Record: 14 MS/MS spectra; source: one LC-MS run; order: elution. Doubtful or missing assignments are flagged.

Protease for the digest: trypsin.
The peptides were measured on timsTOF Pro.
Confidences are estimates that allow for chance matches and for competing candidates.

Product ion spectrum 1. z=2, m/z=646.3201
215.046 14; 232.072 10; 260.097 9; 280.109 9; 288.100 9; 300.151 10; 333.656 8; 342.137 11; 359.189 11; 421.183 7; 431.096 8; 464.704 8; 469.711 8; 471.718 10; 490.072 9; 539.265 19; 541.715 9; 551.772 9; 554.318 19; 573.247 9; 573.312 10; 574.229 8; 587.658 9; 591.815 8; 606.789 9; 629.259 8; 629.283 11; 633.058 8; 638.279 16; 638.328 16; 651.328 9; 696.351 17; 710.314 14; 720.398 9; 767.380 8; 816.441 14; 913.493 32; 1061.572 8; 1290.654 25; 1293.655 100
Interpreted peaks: [(232.07, "b2"), (471.72, "b8-H2O++"), (573.25, "b5"), (710.31, "b6"), (816.44, "y7"), (913.49, "y8")]
Candidate: AC(cam)FPPHIHNAK
Confidence: almost certain, 99%
Other contenders: nothing close
Modified residues: carbamidomethylation on C2
Formula: C58H86N18O14S
Calculated monoisotopic mass: 1290.6292 Da
Bond coverage: 5 of 10
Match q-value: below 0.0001

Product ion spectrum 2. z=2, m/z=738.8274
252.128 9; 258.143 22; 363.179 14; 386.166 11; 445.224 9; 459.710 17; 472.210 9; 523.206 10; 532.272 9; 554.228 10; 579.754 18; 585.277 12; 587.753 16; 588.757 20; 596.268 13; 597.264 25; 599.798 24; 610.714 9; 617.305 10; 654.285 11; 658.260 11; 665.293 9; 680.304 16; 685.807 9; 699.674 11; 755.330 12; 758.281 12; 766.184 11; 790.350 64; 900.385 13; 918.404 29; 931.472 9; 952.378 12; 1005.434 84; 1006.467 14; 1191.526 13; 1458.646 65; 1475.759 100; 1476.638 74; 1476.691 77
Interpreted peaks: [(258.14, "a3"), (459.71, "y8++"), (472.21, "b4"), (587.75, "y10-NH3++"), (596.27, "y10++"), (790.35, "y7"), (900.39, "y8-H2O"), (918.40, "y8"), (1005.43, "y9"), (1191.53, "y10")]
Candidate: DGIWSQGSC(cam)THTK
Confidence: highly likely, 90%
Other contenders: nothing close
Modified residues: carbamidomethylation on C9
Formula: C61H93N19O22S
Calculated monoisotopic mass: 1475.6463 Da
Bond coverage: 4 of 12
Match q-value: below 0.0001

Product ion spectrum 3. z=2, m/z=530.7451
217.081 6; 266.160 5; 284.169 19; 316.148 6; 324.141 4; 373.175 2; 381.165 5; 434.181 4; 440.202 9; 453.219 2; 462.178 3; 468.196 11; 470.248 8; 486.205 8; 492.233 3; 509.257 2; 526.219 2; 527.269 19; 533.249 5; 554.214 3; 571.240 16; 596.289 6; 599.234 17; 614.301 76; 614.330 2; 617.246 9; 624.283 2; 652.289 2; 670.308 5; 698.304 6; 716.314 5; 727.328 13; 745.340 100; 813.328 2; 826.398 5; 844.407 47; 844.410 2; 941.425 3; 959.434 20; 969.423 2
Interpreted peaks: [(217.08, "b2"), (266.16, "y2-H2O"), (284.17, "y2"), (316.15, "b3"), (324.14, "int. WH"), (373.18, "y6++"), (381.17, "int. GWH"), (453.22, "y3-NH3"), (462.18, "int. MSGW"), (468.20, "int. SGWH"), (470.25, "y3"), (509.26, "y4-H2O"), (527.27, "y4"), (596.29, "y5-H2O"), (614.30, "y5"), (727.33, "y6-H2O"), (745.34, "y6"), (826.40, "y7-H2O"), (844.41, "y7"), (941.43, "y8-H2O"), (959.43, "y8")]
Candidate: TDVMSGWHK
Confidence: almost certain, 99%
Other contenders: nothing close
Modified residues: none
Formula: C46H69N13O14S
Calculated monoisotopic mass: 1059.4808 Da
Bond coverage: 7 of 8
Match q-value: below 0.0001

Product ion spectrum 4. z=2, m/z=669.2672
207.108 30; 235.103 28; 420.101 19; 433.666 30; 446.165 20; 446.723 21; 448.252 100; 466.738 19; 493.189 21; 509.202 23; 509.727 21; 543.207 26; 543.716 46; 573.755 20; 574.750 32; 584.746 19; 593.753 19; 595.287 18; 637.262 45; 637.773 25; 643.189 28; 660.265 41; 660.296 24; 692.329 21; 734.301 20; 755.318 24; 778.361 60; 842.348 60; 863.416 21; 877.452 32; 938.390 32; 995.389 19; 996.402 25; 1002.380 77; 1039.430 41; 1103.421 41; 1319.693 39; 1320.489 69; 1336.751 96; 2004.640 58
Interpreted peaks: [(448.25, "y4"), (543.21, "y9-H2O++"), (595.29, "y5"), (637.26, "precursor-CH4SO++"), (660.27, "precursor-H2O++"), (755.32, "y6"), (842.35, "y7"), (1002.38, "y8"), (1039.43, "y9-CH4SO"), (1103.42, "y9")]
Candidate: SFTC(cam)SC(cam)M(ox)PGFK
Confidence: almost certain, 99%
Other contenders: nothing close
Modified residues: carbamidomethylation on C4, carbamidomethylation on C6 and oxidation on M7
Formula: C56H84N14O18S3
Calculated monoisotopic mass: 1336.5250 Da
Bond coverage: 6 of 10
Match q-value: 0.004

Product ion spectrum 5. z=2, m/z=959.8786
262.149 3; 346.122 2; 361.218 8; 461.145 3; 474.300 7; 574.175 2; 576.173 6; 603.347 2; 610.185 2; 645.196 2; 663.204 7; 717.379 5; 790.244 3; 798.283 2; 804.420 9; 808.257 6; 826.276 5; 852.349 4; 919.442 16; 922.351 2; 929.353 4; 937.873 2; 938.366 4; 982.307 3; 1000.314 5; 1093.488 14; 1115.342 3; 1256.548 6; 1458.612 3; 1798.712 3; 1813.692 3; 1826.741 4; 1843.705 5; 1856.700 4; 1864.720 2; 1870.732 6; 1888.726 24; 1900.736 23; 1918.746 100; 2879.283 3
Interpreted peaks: [(262.15, "y2"), (346.12, "b3"), (461.15, "b4"), (576.17, "b5"), (645.20, "b6-H2O"), (663.20, "b6"), (808.26, "b7-H2O"), (826.28, "b7"), (1093.49, "y9"), (1256.55, "y10"), (1458.61, "y12"), (1813.69, "y15-H2O"), (1918.75, "precursor")]
Candidate: SEEDDSYMDSRDINSR
Confidence: highly likely, 90%
Other contenders: nothing close
Modified residues: none
Formula: C74H115N23O35S
Calculated monoisotopic mass: 1917.7647 Da
Bond coverage: 6 of 15
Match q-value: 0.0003

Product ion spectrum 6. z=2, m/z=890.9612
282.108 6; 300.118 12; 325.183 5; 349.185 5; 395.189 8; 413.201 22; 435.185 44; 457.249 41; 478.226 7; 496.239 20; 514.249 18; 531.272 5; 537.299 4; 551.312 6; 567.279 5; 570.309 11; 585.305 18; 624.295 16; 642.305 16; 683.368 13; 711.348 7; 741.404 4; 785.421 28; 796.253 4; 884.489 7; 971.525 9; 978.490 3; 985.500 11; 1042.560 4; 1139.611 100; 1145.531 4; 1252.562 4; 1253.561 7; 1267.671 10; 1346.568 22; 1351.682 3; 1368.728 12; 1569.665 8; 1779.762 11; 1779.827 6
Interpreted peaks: [(282.11, "b2-H2O"), (300.12, "b2"), (325.18, "int. VQP"), (395.19, "b3-H2O"), (413.20, "b3"), (457.25, "y4"), (496.24, "b4-H2O"), (514.25, "b4"), (570.31, "y11++"), (585.31, "y5"), (624.30, "b5-H2O"), (642.31, "b5"), (741.40, "y14++"), (785.42, "y7"), (884.49, "y8"), (971.53, "y9"), (978.49, "b9-H2O"), (1042.56, "y10"), (1139.61, "y11"), (1267.67, "y12"), (1351.68, "y13-NH3"), (1368.73, "y13")]
Candidate: (ac)-EQLTQPASVTVQPGQR
Confidence: almost certain, 99%
Other contenders: nothing close
Modified residues: acetylation on the N-terminus
Formula: C75H125N23O27
Calculated monoisotopic mass: 1779.9115 Da
Bond coverage: 10 of 15
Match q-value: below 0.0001

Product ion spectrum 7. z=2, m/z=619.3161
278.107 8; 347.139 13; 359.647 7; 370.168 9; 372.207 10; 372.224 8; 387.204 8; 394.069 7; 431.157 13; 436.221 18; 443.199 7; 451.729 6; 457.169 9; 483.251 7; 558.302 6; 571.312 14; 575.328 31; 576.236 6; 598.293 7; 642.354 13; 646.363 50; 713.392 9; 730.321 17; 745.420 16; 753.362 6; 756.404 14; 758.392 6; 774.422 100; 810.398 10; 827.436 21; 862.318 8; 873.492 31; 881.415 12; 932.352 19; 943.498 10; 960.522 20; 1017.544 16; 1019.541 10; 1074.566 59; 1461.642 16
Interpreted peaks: [(372.22, "y3-NH3"), (558.30, "y4-NH3"), (575.33, "y4"), (646.36, "y5"), (774.42, "y6"), (873.49, "y7"), (943.50, "y8-NH3"), (960.52, "y8"), (1017.54, "y9"), (1074.57, "y10")]
Candidate: YGGSVQAWTLR
Confidence: almost certain, 99%
Other contenders: nothing close
Modified residues: none
Formula: C56H84N16O16
Calculated monoisotopic mass: 1236.6251 Da
Bond coverage: 7 of 10
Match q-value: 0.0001

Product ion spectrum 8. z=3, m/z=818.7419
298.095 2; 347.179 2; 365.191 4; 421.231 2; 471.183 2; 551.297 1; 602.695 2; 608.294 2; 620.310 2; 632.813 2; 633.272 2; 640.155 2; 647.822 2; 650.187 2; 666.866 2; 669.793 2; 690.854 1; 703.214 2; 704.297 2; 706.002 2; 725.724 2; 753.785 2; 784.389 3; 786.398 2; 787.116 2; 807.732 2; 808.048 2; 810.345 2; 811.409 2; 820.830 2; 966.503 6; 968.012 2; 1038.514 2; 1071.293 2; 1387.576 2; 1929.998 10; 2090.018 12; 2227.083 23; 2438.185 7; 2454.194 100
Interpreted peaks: [(347.18, "b3-H2O"), (365.19, "b3"), (551.30, "y5"), (1930.00, "y17"), (2090.02, "y18"), (2227.08, "y19"), (2454.19, "precursor")]
Candidate: NIHC(cam)PVEC(cam)LRPDLLADAHAPR
Confidence: about even, 60%
Other contenders: nothing close

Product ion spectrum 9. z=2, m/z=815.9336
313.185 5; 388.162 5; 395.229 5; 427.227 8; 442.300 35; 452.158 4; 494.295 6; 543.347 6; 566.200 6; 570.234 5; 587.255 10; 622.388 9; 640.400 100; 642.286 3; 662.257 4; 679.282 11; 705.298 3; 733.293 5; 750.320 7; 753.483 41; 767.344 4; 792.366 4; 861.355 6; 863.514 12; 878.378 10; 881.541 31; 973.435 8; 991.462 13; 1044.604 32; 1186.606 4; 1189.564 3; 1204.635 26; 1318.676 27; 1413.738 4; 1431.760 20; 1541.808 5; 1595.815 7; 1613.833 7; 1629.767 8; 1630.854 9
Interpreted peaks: [(313.19, "b4"), (442.30, "y4"), (1189.56, "b12"), (1318.68, "y12"), (1431.76, "y13"), (1541.81, "y15-H2O"), (1630.85, "precursor")]
Candidate: AGALLGMSTC(cam)NIVPVK
Confidence: about even, 60%
Other contenders: nothing close

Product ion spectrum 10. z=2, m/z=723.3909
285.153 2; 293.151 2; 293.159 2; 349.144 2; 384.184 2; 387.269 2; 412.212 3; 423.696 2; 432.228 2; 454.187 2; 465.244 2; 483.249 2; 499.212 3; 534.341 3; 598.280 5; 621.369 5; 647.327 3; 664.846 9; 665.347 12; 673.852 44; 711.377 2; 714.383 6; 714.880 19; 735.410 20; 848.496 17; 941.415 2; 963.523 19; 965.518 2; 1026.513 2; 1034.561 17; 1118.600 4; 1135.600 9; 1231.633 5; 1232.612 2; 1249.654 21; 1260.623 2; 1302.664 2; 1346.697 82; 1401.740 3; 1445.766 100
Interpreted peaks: [(293.16, "b3-H2O"), (384.18, "int. PNTA"), (387.27, "y3"), (412.21, "b4"), (465.24, "b5-H2O"), (483.25, "b5"), (499.21, "int. PNTAD"), (534.34, "y4"), (598.28, "b6"), (621.37, "y5"), (664.85, "y12-H2O++"), (665.35, "y12-NH3++"), (673.85, "y12++"), (714.38, "precursor-H2O++"), (714.88, "precursor-NH3++"), (735.41, "y6"), (848.50, "y7"), (963.52, "y8"), (1034.56, "y9"), (1135.60, "y10"), (1231.63, "y11-H2O"), (1232.61, "y11-NH3"), (1249.65, "y11"), (1346.70, "y12"), (1445.77, "precursor")]
Candidate: VPNTADINSFLVR
Confidence: almost certain, 99%
Other contenders: nothing close
Modified residues: none
Formula: C64H104N18O20
Calculated monoisotopic mass: 1444.7674 Da
Bond coverage: 10 of 12
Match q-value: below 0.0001

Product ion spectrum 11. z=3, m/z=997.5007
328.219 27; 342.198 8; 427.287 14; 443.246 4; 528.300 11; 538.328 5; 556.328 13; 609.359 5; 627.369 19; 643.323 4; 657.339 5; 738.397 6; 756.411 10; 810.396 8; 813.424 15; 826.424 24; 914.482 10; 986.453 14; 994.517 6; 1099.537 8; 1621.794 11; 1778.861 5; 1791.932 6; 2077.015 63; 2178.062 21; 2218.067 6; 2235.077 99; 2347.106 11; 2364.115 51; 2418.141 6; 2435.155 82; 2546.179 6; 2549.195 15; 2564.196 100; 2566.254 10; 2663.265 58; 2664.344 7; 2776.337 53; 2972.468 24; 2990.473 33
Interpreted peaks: [(328.22, "b3"), (342.20, "int. LVE"), (427.29, "b4"), (538.33, "b5-H2O"), (556.33, "b5"), (609.36, "b6-H2O"), (627.37, "b6"), (738.40, "b7-H2O"), (756.41, "b7"), (813.42, "b8"), (826.42, "y8"), (914.48, "b9"), (986.45, "y9"), (994.52, "b19-NH3++"), (1099.54, "y10"), (1621.79, "y15"), (1778.86, "b17"), (2077.02, "y19"), (2178.06, "y20"), (2218.07, "y21-NH3"), (2235.08, "y21"), (2347.11, "y22-NH3"), (2364.12, "y22"), (2418.14, "y23-NH3"), (2435.16, "y23"), (2546.18, "y24-H2O"), (2564.20, "y24"), (2663.27, "y25"), (2776.34, "y26"), (2990.47, "precursor")]
Candidate: TLLVEAEGTPQMVSHNALLC(cam)PAEGPVEK
Confidence: highly likely, 90%
Other contenders: nothing close
Modified residues: carbamidomethylation on C20
Formula: C129H212N34O43S2
Calculated monoisotopic mass: 2989.4889 Da
Bond coverage: 13 of 27
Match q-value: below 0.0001

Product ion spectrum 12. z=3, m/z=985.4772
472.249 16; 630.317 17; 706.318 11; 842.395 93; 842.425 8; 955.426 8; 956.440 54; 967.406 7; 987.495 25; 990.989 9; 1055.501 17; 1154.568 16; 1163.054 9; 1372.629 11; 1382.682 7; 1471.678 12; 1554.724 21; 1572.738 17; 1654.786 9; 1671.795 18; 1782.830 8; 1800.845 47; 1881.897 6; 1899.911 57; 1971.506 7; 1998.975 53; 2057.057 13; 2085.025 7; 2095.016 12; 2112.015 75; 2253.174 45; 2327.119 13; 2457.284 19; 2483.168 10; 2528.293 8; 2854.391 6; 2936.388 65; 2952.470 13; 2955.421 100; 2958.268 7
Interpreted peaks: [(472.25, "y4"), (630.32, "y6"), (842.40, "y8"), (956.44, "y9"), (990.99, "b18-H2O++"), (1055.50, "y10"), (1154.57, "y11"), (1163.05, "b21++"), (1372.63, "b12"), (1382.68, "y13"), (1471.68, "b13"), (1554.72, "b14-H2O"), (1572.74, "b14"), (1654.79, "b15-NH3"), (1671.80, "b15"), (1782.83, "b16-H2O"), (1800.85, "b16"), (1881.90, "b17-H2O"), (1899.91, "b17"), (1998.98, "b18"), (2095.02, "b19-H2O"), (2483.17, "b23")]
Candidate: TPTFFKPGM(ox)SFDVTVEVVNPDGTPAER
Confidence: highly likely, 90%
Other contenders: nothing close
Modified residues: oxidation on M9
Formula: C132H200N32O43S
Calculated monoisotopic mass: 2953.4168 Da
Bond coverage: 10 of 26
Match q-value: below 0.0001

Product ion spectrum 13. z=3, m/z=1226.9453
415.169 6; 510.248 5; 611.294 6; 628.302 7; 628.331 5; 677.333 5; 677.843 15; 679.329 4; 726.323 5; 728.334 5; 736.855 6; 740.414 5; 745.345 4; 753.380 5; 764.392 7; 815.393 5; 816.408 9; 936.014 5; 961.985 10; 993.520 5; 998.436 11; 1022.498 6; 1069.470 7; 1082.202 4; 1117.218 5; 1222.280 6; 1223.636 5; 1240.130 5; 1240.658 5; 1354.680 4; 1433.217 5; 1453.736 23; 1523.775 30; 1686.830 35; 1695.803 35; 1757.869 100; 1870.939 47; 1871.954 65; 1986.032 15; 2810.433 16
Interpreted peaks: [(611.29, "y5"), (726.32, "y6"), (815.39, "b8"), (998.44, "y9"), (1069.47, "y10"), (1523.78, "b15"), (1686.83, "b16"), (1695.80, "y16"), (1757.87, "b17"), (1870.94, "b18"), (1871.95, "b18 M+1")]
Candidate: LTVSPDMAPDVQVVAYAILPSETVIANSADFSTEK
Confidence: highly likely, 90%
Other contenders: nothing close
Modified residues: none
Formula: C163H260N38O56S
Calculated monoisotopic mass: 3677.8386 Da
Bond coverage: 10 of 34
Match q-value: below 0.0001

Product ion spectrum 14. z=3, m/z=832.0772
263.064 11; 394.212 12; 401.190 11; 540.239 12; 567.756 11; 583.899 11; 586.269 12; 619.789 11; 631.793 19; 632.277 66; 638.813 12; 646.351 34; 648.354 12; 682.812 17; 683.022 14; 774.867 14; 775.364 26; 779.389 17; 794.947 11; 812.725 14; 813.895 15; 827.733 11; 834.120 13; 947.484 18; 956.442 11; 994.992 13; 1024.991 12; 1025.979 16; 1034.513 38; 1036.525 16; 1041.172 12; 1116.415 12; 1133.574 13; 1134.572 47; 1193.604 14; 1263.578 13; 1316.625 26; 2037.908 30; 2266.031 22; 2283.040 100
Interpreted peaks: [(631.79, "b11++"), (646.35, "y5"), (947.48, "y8"), (1034.51, "y9"), (1133.57, "y10")]
Candidate: IVAYYHTNGNEVVSDSVWVDVK
Confidence: about even, 60%
Other contenders: nothing close